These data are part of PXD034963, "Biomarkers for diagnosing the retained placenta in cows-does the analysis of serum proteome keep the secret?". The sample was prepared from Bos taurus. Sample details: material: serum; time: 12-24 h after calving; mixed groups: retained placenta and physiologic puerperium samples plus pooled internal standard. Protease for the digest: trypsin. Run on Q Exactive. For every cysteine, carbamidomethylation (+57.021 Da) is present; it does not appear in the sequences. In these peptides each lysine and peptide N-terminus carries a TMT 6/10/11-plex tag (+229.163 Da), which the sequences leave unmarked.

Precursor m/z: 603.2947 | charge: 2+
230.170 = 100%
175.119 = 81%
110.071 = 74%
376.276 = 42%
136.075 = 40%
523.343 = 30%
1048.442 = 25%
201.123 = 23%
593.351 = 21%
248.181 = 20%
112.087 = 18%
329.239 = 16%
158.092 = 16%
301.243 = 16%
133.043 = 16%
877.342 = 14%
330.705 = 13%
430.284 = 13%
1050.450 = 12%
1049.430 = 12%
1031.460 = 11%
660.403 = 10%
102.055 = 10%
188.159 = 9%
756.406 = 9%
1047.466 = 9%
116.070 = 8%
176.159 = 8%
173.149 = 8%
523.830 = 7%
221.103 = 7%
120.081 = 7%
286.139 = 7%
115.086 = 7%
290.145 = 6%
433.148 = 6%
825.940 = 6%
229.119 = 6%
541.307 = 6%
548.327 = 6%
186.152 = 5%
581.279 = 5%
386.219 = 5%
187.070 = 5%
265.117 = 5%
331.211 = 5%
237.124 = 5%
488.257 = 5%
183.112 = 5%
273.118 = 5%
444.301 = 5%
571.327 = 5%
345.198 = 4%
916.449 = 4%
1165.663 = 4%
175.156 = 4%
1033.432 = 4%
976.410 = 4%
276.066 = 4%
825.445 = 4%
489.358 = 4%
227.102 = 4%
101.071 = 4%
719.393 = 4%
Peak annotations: imm R-NH3 (112.087), imm C(cam) (133.043), imm Y (136.075), y1-NH3 (158.092), y1 (175.119), whole tag (230.170), y2-NH3 (273.118), y2 (290.145), a1 (301.243), b1 (329.239), b2 (430.284), y3-NH3 (433.148), b3 (593.351), b4 (756.406), y6 (877.342), b5 (916.449), b6 (1031.460)
Matches:
1) VTYYCN(deam)R - 0.99
Mods: deamidation on N6
Formula: C50[13C]4H81N12[15N]O16S
Calculated mass: 1204.5749 Da
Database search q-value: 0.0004
From protein: Complement factor B (CFB, P81187)
Protein positions: 187-193
Neutral mass: 1204.575 Da